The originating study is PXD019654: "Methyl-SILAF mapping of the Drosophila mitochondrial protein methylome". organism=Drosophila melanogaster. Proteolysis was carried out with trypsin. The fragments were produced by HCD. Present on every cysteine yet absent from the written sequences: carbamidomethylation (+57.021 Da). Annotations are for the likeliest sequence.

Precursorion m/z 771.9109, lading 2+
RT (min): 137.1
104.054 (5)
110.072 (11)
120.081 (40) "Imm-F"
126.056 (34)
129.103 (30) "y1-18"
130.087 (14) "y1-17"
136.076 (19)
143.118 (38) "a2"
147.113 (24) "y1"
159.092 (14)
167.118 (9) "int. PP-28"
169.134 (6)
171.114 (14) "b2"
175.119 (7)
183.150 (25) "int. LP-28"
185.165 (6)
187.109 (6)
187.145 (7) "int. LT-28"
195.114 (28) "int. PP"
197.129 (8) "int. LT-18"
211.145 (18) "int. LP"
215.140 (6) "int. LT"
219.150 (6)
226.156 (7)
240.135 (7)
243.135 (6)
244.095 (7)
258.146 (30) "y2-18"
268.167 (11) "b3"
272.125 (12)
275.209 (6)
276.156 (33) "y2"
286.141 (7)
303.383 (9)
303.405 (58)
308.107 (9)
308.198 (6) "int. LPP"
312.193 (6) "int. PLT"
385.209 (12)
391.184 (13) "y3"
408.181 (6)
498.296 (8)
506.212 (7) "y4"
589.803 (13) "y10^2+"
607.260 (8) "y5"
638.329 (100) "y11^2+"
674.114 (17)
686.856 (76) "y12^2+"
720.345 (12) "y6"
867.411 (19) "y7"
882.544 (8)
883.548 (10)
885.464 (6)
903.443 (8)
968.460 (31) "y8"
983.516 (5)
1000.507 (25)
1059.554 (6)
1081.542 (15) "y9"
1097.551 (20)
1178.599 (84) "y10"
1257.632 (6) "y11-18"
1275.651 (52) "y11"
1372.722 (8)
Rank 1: GLPPPLTFLTDDEK
P(correct): 99%
Modifications: none; Mass error: +6.2 ppm; Share of listed intensity explained: 67%; Cleavages seen: 12 of 13; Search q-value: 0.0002; Termini: one end was not made by the enzyme